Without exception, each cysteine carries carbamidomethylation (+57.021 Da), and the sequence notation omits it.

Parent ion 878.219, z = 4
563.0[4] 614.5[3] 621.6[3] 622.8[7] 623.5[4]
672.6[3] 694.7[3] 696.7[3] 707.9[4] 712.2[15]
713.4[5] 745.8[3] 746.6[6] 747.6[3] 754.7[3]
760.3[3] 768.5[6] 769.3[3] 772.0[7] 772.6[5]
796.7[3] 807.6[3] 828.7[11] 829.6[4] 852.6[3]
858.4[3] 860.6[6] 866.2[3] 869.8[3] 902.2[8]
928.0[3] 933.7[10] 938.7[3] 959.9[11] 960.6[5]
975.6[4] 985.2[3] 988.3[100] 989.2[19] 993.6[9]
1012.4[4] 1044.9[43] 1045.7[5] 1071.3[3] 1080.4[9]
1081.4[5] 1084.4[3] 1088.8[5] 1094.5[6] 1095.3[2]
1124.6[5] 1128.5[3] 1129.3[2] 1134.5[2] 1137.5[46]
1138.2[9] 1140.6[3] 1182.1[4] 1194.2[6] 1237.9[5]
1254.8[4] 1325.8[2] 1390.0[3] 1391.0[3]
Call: VKLEDQPQWINALGDFIQAVPERVDALVMSK (50%) or VKLEDQPQWLNALGDFIQAVPERVDALVMSK (50%)
Leucine and isoleucine cannot be told apart here.
Ions assigned (first sequence): 828.7 is y15++; 902.2 is y16++; 959.9 is y17++; 988.3 is y18++; 1044.9 is y19++; 1080.4 is y20++; 1137.5 is y21++; 1124.6 is b9+; 712.2 is b12++

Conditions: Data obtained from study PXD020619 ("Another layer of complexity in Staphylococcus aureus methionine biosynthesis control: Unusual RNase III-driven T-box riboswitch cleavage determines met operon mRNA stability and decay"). Organism: Staphylococcus aureus subsp. aureus str. Newman. Digest: trypsin. Dissociation method: CID. MS2 resolution: low (0.5 m/z tolerance).